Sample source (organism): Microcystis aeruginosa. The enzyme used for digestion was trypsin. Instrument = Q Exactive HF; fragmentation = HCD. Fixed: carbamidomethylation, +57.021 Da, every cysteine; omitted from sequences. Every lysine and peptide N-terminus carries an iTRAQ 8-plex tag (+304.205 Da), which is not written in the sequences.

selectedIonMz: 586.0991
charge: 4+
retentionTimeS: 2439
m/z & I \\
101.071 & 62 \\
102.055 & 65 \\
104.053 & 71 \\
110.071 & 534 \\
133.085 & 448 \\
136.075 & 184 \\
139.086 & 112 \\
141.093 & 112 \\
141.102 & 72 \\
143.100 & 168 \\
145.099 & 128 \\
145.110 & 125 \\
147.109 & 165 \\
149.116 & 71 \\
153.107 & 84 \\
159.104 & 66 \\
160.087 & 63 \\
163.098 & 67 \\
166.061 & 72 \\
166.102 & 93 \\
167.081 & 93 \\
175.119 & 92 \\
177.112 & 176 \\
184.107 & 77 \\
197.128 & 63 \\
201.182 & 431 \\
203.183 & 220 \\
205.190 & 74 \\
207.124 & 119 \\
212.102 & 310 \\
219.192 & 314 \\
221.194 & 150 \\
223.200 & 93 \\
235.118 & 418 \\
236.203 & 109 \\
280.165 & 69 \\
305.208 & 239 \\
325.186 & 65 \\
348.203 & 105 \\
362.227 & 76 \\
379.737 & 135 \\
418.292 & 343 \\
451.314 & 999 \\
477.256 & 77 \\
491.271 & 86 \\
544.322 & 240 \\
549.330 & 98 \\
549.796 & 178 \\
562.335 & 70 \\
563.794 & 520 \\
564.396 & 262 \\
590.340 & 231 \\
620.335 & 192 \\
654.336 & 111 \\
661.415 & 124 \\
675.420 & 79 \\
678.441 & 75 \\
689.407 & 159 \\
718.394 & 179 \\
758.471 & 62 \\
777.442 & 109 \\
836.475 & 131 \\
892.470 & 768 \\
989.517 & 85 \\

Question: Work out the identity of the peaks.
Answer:
451.314: y1
564.396: y2
678.441: y3
418.292: b1
549.330: b2
777.442: b4
892.470: b5
989.517: b6
563.794: b7^2+
620.335: b8^2+
661.415: y3-17
758.471: y4-17
379.737: y4-17^2+
718.394: b10-18^2+
184.107: internal PN-28
207.124: internal PH-28
212.102: internal PN
235.118: internal PH
325.186: internal LPN
104.053: imm(M)
110.071: imm(H)
305.208: intact tag

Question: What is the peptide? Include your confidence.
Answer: IMLDDPHLITLPNLK
Match confidence: high, 99%